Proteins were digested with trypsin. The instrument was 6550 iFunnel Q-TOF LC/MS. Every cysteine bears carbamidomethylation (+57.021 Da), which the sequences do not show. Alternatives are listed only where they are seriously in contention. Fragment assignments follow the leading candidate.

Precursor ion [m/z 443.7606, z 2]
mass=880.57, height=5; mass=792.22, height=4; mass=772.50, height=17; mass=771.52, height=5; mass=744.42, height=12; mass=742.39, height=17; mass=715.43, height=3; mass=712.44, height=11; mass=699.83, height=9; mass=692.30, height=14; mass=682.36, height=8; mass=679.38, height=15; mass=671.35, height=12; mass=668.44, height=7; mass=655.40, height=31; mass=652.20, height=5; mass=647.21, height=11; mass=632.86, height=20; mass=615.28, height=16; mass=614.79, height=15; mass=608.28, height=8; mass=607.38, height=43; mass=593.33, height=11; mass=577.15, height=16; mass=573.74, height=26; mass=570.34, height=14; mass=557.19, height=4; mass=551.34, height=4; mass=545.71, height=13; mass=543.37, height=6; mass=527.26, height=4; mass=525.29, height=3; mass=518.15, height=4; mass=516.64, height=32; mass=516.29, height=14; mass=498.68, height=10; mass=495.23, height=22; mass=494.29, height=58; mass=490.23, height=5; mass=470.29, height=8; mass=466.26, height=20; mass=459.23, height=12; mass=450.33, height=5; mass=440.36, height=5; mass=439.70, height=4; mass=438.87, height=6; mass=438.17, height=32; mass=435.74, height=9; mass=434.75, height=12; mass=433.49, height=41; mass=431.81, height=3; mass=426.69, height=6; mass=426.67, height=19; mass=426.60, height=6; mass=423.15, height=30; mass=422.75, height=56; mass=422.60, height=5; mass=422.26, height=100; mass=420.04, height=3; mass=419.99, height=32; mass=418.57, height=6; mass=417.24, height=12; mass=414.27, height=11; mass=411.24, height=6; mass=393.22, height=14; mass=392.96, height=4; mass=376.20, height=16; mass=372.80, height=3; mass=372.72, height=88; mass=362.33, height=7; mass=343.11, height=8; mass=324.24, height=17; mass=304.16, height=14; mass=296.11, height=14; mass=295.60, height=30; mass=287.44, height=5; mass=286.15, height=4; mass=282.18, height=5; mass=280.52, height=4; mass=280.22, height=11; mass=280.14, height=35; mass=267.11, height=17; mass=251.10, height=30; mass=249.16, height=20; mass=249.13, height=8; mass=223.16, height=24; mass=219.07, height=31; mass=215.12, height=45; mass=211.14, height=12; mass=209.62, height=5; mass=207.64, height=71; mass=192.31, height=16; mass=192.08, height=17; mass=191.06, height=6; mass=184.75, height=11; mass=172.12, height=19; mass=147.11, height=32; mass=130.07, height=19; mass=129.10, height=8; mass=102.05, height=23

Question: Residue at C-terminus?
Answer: K (lysine).

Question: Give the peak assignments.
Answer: y1+ +K at 147.11; y4+ +ISF at 494.29; y5+ +I at 607.38; y6+ +H at 744.42; y6++ at 372.72; b2+ +(+43.01)-VH at 280.14; b3+ +I at 393.22; b5+ +IS at 593.33; parent-H2O++ at 434.75

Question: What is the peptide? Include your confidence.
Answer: (+43.01)-VHIISFK (0.85)

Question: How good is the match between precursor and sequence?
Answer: The m/z should be 443.7609 in theory, so the error is -0.7 ppm.

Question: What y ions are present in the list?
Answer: y1, y4, y5 and y6.

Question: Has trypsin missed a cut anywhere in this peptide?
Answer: Zero.